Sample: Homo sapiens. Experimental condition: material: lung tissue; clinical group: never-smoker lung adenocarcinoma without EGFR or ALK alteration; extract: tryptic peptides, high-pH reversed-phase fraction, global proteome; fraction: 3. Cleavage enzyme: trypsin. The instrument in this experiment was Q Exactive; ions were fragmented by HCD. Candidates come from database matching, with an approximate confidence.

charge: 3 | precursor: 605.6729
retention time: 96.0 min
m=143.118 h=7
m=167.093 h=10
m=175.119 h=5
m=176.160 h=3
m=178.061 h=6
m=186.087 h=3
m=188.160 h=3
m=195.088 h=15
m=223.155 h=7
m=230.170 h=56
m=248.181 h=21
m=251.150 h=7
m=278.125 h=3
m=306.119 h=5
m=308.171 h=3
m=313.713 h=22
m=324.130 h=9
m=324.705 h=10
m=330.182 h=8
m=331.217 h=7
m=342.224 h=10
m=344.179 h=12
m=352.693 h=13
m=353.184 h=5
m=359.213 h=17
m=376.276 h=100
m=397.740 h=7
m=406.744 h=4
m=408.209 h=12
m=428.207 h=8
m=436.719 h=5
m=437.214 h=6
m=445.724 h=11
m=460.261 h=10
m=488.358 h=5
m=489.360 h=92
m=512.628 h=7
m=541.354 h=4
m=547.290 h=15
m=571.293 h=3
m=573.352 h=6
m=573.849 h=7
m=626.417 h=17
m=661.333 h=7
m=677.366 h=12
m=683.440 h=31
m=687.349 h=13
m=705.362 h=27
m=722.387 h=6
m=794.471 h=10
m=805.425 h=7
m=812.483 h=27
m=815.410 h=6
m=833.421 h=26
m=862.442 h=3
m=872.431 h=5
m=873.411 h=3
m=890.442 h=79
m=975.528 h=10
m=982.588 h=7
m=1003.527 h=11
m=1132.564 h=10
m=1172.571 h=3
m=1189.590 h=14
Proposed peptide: [TMT6plex]-ETSGTQGIEGHLK[TMT6plex], 99%
Mods: a TMT 6/10/11-plex tag on the N-terminus and a TMT 6/10/11-plex tag on K13
Calculated monoisotopic mass: 1813.9940 Da
Explained intensity: 80%
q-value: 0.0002
From protein: Isoform 2 of NADH dehydrogenase [ubiquinone] flavoprotein 3, mitochondrial (NDUFV3, P56181-2)
Protein positions: 353-365
Peak identities:
m=143.118 h=7 <?>
m=167.093 h=10 <internal GH-CO>
m=175.119 h=5 <?>
m=176.160 h=3 <?>
m=178.061 h=6 <?>
m=186.087 h=3 <internal QG>
m=188.160 h=3 <?>
m=195.088 h=15 <internal GH>
m=223.155 h=7 <internal HL-CO>
m=230.170 h=56 <intact tag>
m=248.181 h=21 <?>
m=251.150 h=7 <internal HL>
m=278.125 h=3 <?>
m=306.119 h=5 <internal EGH-H2O>
m=308.171 h=3 <internal GHL>
m=313.713 h=22 <y3²⁺>
m=324.130 h=9 <internal EGH>
m=324.705 h=10 <?>
m=330.182 h=8 <?>
m=331.217 h=7 <a1>
m=342.224 h=10 <y4²⁺>
m=344.179 h=12 <?>
m=352.693 h=13 <?>
m=353.184 h=5 <?>
m=359.213 h=17 <b1>
m=376.276 h=100 <y1>
m=397.740 h=7 <y5-H2O²⁺>
m=406.744 h=4 <y5²⁺>
m=408.209 h=12 <?>
m=428.207 h=8 <?>
m=436.719 h=5 <?>
m=437.214 h=6 <internal IEGH>
m=445.724 h=11 <?>
m=460.261 h=10 <b2>
m=488.358 h=5 <?>
m=489.360 h=92 <y2>
m=512.628 h=7 <?>
m=541.354 h=4 <?>
m=547.290 h=15 <b3>
m=571.293 h=3 <?>
m=573.352 h=6 <?>
m=573.849 h=7 <?>
m=626.417 h=17 <y3>
m=661.333 h=7 <?>
m=677.366 h=12 <a5>
m=683.440 h=31 <y4>
m=687.349 h=13 <b5-H2O>
m=705.362 h=27 <b5>
m=722.387 h=6 <?>
m=794.471 h=10 <y5-H2O>
m=805.425 h=7 <a6>
m=812.483 h=27 <y5>
m=815.410 h=6 <b6-H2O>
m=833.421 h=26 <b6>
m=862.442 h=3 <a7>
m=872.431 h=5 <b7-H2O>
m=873.411 h=3 <b7-NH3>
m=890.442 h=79 <b7>
m=975.528 h=10 <a8>
m=982.588 h=7 <y7>
m=1003.527 h=11 <b8>
m=1132.564 h=10 <b9>
m=1172.571 h=3 <b10-NH3>
m=1189.590 h=14 <b10>